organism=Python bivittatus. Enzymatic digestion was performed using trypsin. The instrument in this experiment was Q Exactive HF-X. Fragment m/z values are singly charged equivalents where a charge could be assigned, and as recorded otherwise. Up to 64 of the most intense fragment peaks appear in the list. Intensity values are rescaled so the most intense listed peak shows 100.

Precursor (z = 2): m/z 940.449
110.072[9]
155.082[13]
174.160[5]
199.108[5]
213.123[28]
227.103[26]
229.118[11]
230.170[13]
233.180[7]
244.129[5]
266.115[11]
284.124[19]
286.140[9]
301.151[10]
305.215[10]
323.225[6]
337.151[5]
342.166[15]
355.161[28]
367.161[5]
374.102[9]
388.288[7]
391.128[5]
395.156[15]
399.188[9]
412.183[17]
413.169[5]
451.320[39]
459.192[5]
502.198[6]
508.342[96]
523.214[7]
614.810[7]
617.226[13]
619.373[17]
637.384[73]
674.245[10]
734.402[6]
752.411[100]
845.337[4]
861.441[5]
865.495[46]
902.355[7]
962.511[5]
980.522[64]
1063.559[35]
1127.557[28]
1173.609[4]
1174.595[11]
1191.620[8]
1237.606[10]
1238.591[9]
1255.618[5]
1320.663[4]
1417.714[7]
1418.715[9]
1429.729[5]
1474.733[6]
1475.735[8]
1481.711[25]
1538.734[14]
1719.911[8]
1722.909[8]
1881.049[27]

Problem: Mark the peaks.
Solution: 451.320: y1 +K[+304.2071], 508.342: y2 +G, 637.384: y3 +E, 752.411: y4 +D, 865.495: y5 +L, 980.522: y6 +D, 1127.557: y7 +M[+15.9949], 1255.618: y8 +Q, 1481.711: y10 +PE, 1538.734: y11 +G, 213.123: b2 +[+42.0106]-AV, 342.166: b3 +E, 399.188: b4 +G, 619.373: y3-H2O, 734.402: y4-H2O, 962.511: y6-H2O, 1063.559: y7-CH4SO, 1191.620: y8-CH4SO, 1237.606: y8-H2O, 1238.591: y8-NH3, 1320.663: y9-CH4SO, 1417.714: y10-CH4SO, 1474.733: y11-CH4SO, 155.082: internal GP, 199.108: internal PE-CO, 227.103: internal PE, 229.118: internal VE, 266.115: internal EGP-H2O, 284.124: internal EGP, 286.140: internal VEG, 337.151: internal PEQ-H2O, 355.161: internal PEQ, 391.128: internal QM[+15.9949]D, 412.183: internal GPEQ, 413.169: internal EGPE, 502.198: internal PEQM[+15.9949], 617.226: internal PEQM[+15.9949]D, 305.215: intact tag, 1418.715: y10-CH4SO isotope, 1475.735: y11-CH4SO isotope

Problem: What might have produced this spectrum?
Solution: [+42.0106]-AVEGPEQM[+15.9949]DLDEGK[+304.2071]
Posterior probability: 0.99

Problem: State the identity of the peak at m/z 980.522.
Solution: The m/z 980.522 peak is y6, meaning the last 6 residues (DLDEGK), charge 1+.

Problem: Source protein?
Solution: 26S proteasome regulatory subunit 8 (PSMC5, A0A9F2JNP2), residues 2 to 15.

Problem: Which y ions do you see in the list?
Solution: y1, y2, y3, y4, y5, y6, y7, y8, y10 and y11.

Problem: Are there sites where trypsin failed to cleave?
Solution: None present.